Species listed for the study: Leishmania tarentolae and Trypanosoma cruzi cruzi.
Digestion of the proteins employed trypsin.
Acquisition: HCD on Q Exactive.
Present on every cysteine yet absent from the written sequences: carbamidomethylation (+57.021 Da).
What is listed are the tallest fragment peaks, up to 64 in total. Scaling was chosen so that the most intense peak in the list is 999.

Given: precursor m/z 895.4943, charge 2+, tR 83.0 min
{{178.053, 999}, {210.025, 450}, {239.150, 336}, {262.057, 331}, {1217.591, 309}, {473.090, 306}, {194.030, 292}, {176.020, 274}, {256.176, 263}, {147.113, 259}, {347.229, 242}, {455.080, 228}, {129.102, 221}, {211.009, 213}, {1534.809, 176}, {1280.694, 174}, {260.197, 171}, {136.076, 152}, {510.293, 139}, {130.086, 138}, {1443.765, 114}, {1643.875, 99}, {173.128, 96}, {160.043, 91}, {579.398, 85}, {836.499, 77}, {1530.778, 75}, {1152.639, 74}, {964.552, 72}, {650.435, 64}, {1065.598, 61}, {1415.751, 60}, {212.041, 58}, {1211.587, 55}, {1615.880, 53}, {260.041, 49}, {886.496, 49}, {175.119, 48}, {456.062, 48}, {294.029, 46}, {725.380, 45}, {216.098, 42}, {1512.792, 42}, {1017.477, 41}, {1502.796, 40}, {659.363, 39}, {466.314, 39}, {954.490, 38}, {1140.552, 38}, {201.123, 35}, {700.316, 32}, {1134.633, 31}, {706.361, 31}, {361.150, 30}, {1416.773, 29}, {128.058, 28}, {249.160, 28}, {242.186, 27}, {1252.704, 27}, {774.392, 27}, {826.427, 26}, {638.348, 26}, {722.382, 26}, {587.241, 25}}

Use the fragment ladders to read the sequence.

Precursor record: m/z 895.4943 | charge 2+ | neutral mass 1788.974 Da.

y series read C-terminus first; origin at water plus a proton (19.018):
y1 147.113: +128.095 = K
y2 260.197: +113.084 = L/I
y3 347.229: +87.032 = S
y4 510.293: +163.064 = Y
y5 638.348: +128.055 = Q
y6 725.380: +87.032 = S
y7 826.427: +101.047 = T
y8 954.490: +128.063 = Q
y? 1140.552: +186.062 = a gap that fits W, or A + D, or E + G (order open)
y? 1211.587: +71.035 = A
y? 1534.809: +323.222 = an unassigned stretch
Remainder from the last y ion to MH+: 255.17 = a gap that fits R + V (order open)

Stepping through the b ions from the N-terminus, beginning from a proton (1.007):
b2 256.176: +255.169 = a gap that fits R + V (order open)
b4 466.314: +210.138 = a gap that fits L/I + P (order open)
b5 579.398: +113.084 = L/I
b6 650.435: +71.037 = A
b? 836.499: +186.064 = a gap that fits W, or A + D, or E + G (order open)
b? 964.552: +128.053 = Q
b? 1065.598: +101.046 = T
b? 1152.639: +87.041 = S
b? 1280.694: +128.055 = Q
b? 1443.765: +163.071 = Y
b? 1530.778: +87.013 = S
b? 1643.875: +113.097 = L/I
Beyond the last b ion, up to the whole peptide (MH+, less water): 128.10 = K

That gives [255.169 Da][210.138 Da]LA[186.064 Da]QTSQYSLK; these steps do not settle the rest. L stands for leucine or isoleucine, which have the same mass.

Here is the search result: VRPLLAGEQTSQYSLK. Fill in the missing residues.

VR weighs 255.170, for the gap of 255.169.
PL weighs 210.137, for the gap of 210.138.
GE weighs 186.064, for the gap of 186.064.
Calculated mass 1788.973 Da; observed 1788.974 Da.

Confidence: 99%
Interpreted peaks: 129.10 (y1-H2O), 130.09 (y1-NH3), 136.08 (Imm-Y), 147.11 (y1), 173.13 (internal-SL-CO), 201.12 (internal-SL), 216.10 (internal-SQ), 239.15 (b2-NH3), 242.19 (y2-H2O), 256.18 (b2), 260.20 (y2), 347.23 (y3), 466.31 (b4), 510.29 (y4), 579.40 (b5), 638.35 (y5), 650.44 (b6), 722.38 (b13++), 725.38 (y6), 826.43 (y7), 836.50 (b8), 886.50 (prec-H2O++), 954.49 (y8), 964.55 (b9), 1065.60 (b10), 1134.63 (b11-H2O), 1140.55 (y10), 1152.64 (b11), 1211.59 (y11), 1252.70 (a12), 1280.69 (b12), 1443.77 (b13), 1502.80 (a14), 1512.79 (b14-H2O), 1530.78 (b14), 1534.81 (y14), 1615.88 (a15), 1643.88 (b15)